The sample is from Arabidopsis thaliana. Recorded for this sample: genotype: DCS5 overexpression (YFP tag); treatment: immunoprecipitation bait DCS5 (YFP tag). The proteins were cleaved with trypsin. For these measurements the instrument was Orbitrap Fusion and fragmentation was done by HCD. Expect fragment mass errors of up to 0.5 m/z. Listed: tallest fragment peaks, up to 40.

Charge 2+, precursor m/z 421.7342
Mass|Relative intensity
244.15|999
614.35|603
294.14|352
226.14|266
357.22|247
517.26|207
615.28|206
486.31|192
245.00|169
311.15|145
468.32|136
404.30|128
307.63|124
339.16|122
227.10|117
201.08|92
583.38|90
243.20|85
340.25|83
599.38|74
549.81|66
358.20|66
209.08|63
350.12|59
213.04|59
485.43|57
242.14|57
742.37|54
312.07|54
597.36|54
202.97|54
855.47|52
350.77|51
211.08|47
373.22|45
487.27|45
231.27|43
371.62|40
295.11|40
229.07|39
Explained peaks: y4 at 486.31 | b3-H2O at 339.16 | b2-H2O or y2-H2O at 226.14 | y2 or b2 at 244.15 | b3 or y3 at 357.22 | y4-H2O or b4-H2O at 468.32 | y4 isotope at 487.27
Suggested sequence: ENIEIPK
Certainty: 80%
Other possibilities: INEIPEK, 5%
Measured neutral mass: 841.454 Da